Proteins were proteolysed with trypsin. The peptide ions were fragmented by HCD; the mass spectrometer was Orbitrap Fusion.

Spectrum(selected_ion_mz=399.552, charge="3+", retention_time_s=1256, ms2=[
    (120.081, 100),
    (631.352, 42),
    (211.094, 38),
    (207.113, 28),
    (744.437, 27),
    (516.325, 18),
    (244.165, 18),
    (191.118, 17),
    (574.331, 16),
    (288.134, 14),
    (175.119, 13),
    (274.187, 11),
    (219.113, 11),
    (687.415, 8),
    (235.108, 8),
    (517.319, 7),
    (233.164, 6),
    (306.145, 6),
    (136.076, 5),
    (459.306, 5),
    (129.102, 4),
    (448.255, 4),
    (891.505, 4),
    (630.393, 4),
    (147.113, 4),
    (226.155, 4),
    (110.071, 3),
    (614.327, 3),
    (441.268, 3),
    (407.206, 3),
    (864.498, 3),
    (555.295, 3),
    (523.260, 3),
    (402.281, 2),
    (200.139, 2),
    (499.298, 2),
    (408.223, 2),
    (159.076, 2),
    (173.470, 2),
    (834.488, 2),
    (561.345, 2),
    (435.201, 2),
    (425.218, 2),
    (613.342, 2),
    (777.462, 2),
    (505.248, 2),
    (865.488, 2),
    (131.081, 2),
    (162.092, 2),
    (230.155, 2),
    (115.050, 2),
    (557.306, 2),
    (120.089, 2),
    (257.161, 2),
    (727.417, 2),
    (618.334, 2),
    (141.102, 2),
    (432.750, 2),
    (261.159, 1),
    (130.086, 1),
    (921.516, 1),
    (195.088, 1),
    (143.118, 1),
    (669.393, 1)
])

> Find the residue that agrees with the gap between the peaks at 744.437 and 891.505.
The step is 147.068; phenylalanine (F) has residue mass 147.068 and matches it.

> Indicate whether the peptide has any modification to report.
Yes, it bears a diglycine remnant of ubiquitin on K7.

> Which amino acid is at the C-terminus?
Arginine (R).

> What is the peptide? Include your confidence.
{"FASFIDK(gg)VR": "very high"}

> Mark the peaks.
120.08  Imm-F
131.08  int(AS-28)
159.08  int(AS)
175.12  y_1
191.12  a_2
207.11  int(SF-28)
219.11  b_2
233.16  int(FI-28)
235.11  int(SF)
257.16  y_2-17
261.16  int(FI)
274.19  y_2
288.13  b_3-18
306.15  b_3
435.20  b_4-18
499.30  y_3-17
516.33  y_3
613.34  y_4-18
614.33  y_4-17
631.35  y_4
744.44  y_5
891.51  y_6

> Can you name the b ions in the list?
b2 and b3.

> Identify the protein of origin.
Keratin, type II cytoskeletal 73 (Krt73, Q6NXH9), residues 142 to 150 (shared; other genes: 23).

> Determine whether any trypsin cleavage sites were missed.
No missed sites.